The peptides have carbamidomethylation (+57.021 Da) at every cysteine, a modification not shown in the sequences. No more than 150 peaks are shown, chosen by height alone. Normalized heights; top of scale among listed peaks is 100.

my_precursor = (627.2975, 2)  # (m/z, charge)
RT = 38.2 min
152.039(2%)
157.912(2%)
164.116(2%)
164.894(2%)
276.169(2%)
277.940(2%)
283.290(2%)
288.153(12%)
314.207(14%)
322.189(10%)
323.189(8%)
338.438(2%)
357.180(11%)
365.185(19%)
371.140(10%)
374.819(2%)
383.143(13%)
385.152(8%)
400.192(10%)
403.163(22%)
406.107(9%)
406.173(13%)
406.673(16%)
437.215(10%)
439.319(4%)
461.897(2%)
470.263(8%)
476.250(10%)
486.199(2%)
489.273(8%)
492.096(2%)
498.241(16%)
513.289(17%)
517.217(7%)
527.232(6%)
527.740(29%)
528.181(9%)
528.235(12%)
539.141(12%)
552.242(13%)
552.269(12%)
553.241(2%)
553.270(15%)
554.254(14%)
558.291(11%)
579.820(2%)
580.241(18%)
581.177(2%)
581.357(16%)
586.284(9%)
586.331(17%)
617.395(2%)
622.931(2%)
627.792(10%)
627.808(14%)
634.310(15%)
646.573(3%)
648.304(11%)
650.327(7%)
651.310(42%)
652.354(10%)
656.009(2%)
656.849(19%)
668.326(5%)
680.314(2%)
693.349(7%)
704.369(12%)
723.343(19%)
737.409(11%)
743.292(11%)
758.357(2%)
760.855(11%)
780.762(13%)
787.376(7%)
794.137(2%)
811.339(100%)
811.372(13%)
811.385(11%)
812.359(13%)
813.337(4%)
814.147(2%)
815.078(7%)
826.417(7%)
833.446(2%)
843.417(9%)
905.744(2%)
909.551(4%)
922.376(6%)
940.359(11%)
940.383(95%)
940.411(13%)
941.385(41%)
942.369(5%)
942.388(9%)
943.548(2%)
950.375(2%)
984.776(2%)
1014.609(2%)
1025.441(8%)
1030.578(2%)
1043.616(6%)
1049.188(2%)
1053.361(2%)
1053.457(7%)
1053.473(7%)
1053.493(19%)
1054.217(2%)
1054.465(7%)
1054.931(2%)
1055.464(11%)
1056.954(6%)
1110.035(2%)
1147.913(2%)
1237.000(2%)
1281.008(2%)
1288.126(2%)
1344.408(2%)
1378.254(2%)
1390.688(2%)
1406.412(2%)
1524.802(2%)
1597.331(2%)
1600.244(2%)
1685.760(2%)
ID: SIIECVDDFR
Confidence: almost certain
Next best: nothing close
Matched intensity: 34%
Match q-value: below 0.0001
Observed mass: 1252.580 Da
Peaks accounted for: 811.34 is y6, 940.38 is y7, 651.31 is y5, 941.39 is y7 isotope, 403.16 is int(IEC), 314.21 is b3, 552.24 is y4, 406.17 is y6++, 322.19 is y2, 437.22 is y3, 942.39 is y7 2nd isotope, 385.15 is int(IEC-H2O), 1053.47 is y8, 527.23 is y8++, 922.38 is y7-H2O, 553.24 is y4 isotope

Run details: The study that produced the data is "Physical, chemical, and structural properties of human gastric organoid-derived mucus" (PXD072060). Species listed for the study: Homo sapiens and Sus scrofa domesticus. Cleaved with trypsin. Measurements were performed with Bruker Daltonics timsTOF series as the instrument.